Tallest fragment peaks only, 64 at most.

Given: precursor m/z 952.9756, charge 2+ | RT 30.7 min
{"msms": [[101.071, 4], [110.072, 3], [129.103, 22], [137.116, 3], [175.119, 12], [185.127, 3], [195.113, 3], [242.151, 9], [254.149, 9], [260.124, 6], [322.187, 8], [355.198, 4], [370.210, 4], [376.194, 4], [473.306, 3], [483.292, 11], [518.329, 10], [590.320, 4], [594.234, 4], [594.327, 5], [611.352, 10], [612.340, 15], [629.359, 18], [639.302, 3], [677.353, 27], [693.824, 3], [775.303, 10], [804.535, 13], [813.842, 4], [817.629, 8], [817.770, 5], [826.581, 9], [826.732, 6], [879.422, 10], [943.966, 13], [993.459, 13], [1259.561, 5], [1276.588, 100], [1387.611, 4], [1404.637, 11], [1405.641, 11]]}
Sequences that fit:
  KTGTLQPWNSDSTLNSR [0.99]
Mods: none; Elemental formula: C80H129N25O29; Matched intensity: 69%; Bond coverage: 8 of 16; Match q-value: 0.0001; From protein: Rac GTPase-activating protein 1 (RACGAP1, Q9H0H5); Location: 248-264; Species: Homo sapiens; Neutral mass: 1903.937 Da; Residues whose order the peaks leave open: K1-L5, P7-W8, S10-D11, T13-L14, N15-S16
Explained peaks: immonium Q = 101.071 | y1 = 175.119 | int(LQ) = 242.151 | int(TGT) = 260.124 | b4-H2O = 370.210 | y3 = 376.194 | b5-H2O = 483.292 | y5 = 590.320 | b6-H2O = 611.352 | b6-NH3 = 612.340 | b6 = 629.359 | y6 = 677.353 | y12-H2O²⁺ = 693.824 | y8 = 879.422 | precursor-H2O²⁺ = 943.966 | y9 = 993.459 | y11-NH3 = 1259.561 | y11 = 1276.588 | y12-NH3 = 1387.611 | y12 = 1404.637 | y12 isotope = 1405.641

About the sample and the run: Organism: Homo sapiens. Experimental condition: strain: HEK293T; material: nuclear extract pull-down; extract: mononucleosome pull-down, in-gel digest; bait: H2AK119ub1 mononucleosome and unmodified H2A mononucleosome mixed. Digestion was done with trypsin. Instrument and fragmentation method: Q Exactive, HCD.